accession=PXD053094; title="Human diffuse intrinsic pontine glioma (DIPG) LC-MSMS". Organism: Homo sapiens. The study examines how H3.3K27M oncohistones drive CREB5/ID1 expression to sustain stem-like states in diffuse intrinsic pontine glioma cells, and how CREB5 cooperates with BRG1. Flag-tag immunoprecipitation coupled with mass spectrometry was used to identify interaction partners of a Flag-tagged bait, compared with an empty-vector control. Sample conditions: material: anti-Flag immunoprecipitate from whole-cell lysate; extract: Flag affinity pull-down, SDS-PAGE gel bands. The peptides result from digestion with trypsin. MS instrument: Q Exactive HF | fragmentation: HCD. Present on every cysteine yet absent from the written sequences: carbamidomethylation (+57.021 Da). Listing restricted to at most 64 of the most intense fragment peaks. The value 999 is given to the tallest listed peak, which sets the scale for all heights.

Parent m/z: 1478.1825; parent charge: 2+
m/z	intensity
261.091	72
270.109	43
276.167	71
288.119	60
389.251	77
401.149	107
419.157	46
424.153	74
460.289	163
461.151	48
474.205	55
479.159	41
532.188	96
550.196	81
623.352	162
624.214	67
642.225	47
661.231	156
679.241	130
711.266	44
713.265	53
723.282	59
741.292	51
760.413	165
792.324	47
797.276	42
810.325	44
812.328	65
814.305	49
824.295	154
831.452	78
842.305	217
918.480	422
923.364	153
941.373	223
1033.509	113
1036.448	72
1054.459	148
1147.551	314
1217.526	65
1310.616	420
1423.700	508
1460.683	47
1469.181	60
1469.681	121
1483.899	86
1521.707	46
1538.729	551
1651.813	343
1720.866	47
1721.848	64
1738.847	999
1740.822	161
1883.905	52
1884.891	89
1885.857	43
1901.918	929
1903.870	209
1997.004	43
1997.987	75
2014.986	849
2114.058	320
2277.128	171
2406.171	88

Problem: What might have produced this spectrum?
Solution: EASMMEYVLYSLDLYNDSAHYALTR
Reliability: 99%

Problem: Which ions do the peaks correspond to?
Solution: y(15) 1738.847, y(16) 1901.918, y(17) 2014.986, y(13) 1538.729, y(12) 1423.700, y(8) 918.480, y(11) 1310.616, y(14) 1651.813, y(18) 2114.058, y(10) 1147.551, b(8) 941.373, b(7) 842.305, y(19) 2277.128, y(6) 760.413, y(4) 460.289, y(5) 623.352, b(6)-H2O 661.231, b(7)-H2O 824.295, b(8)-H2O 923.364, b(9) 1054.459, b(6) 679.241, parent-NH3++ 1469.681, y(9) 1033.509, b(4)-H2O 401.149, b(5)-H2O 532.188, y(16)-NH3 1884.891, y(20) 2406.171, b(5) 550.196, y(7) 831.452, y(3) 389.251, MEY internal 424.153, ME internal 261.091, b(9)-H2O 1036.448, y(2) 276.167, b(10) 1217.526, parent-H2O++ 1469.181, b(3) 288.119, y(16)-H2O 1883.905, y(13)-NH3 1521.707, b(4) 419.157, b(3)-H2O 270.109